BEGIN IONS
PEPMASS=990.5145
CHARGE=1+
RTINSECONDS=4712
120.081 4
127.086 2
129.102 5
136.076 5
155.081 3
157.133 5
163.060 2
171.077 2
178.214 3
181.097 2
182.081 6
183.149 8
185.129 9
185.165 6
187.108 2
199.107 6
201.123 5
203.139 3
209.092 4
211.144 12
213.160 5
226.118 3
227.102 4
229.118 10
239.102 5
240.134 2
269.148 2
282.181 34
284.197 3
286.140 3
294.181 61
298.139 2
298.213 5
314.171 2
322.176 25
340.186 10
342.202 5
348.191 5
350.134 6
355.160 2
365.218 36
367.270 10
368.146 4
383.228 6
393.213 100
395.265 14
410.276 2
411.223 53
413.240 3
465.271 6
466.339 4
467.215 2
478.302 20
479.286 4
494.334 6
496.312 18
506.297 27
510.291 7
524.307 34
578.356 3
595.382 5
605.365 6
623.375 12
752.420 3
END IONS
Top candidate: EPLAIVEGY (confidence 0.99)
Modified residues: none
Chemical formula: C46H71N9O15
Error: +0.3 ppm
Share of listed intensity explained: 66%
Organism: Homo sapiens
Measured neutral mass: 989.507 Da
Peak identities: b4-H2O 393.21; b4 411.22; b5 524.31; PLA internal 282.18; b5-H2O 506.30; a5 496.31; PLAI internal 395.27; PL internal 211.14; b6 623.38; VE internal 229.12; b3 340.19; LA internal 185.13; PL-CO internal 183.15; IV-CO internal 185.17; a4 383.23; PLAIV internal 494.33; b6-H2O 605.37; y3-H2O 350.13; y1 182.08; a2 199.11; IVE internal 342.20; VE-CO internal 201.12; y2 239.10; LA-CO internal 157.13; IV internal 213.16; a6 595.38; LAI internal 298.21; imm(Y) 136.08; y3 368.15; b2 227.10; AIV internal 284.20; AIVE internal 413.24; VEG internal 286.14; b7 752.42; y4 467.22

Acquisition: This one is from Homo sapiens. Sample details: extract: HLA-I bound peptides (immunoprecipitation). Undigested sample; no protease applied. Note that the data were acquired on Orbitrap Fusion Lumos with HCD fragmentation.